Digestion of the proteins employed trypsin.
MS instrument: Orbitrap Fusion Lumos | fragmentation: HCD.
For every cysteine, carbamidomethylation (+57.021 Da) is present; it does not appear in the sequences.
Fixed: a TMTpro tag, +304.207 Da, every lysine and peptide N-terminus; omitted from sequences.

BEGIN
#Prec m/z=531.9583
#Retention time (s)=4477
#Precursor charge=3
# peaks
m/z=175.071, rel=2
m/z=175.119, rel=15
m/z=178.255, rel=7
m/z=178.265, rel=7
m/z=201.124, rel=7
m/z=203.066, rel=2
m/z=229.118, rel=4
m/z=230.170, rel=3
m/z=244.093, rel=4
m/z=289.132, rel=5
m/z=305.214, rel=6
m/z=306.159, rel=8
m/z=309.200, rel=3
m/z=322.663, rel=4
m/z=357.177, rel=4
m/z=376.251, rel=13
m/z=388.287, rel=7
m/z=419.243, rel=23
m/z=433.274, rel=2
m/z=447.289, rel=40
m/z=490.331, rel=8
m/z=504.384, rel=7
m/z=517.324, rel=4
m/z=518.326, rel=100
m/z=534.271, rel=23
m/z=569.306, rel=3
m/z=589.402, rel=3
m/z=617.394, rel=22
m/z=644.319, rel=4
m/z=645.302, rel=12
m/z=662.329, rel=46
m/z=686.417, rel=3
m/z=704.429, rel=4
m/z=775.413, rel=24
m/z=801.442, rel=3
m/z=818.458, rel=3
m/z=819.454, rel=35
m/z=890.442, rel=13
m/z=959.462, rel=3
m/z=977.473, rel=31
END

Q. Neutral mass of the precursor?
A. That works out to 1592.853 Da: (m/z − 1.00728) × 3.

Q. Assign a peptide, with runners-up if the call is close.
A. AAAVSDIQDLMR [very strong]

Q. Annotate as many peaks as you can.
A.
m/z 175.119: y1
m/z 306.159: y2
m/z 419.243: y3
m/z 534.271: y4
m/z 662.329: y5
m/z 775.413: y6
m/z 890.442: y7
m/z 977.473: y8
m/z 376.251: b1
m/z 447.289: b2
m/z 518.326: b3
m/z 617.394: b4
m/z 704.429: b5
m/z 819.454: b6
m/z 289.132: y2-NH3
m/z 644.319: y5-H2O
m/z 645.302: y5-NH3
m/z 322.663: y5-H2O 2+
m/z 959.462: y8-H2O
m/z 686.417: b5-H2O
m/z 801.442: b6-H2O
m/z 490.331: a3
m/z 589.402: a4
m/z 175.071: int. SD-CO
m/z 201.124: int. DI-CO
m/z 203.066: int. SD
m/z 229.118: int. DI
m/z 244.093: int. QD
m/z 357.177: int. DIQ
m/z 305.214: intact tag

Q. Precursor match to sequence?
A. The error is +0.9 ppm, given a calculated m/z of 531.9578.

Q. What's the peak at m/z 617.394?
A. m/z 617.394, ion b4, the first 4 residues (AAAV), charge 1+.

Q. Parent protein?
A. 26S proteasome non-ATPase regulatory subunit 9 (Psmd9, Q9CR00), residues 17 to 28.

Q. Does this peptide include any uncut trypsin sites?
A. Count: 0.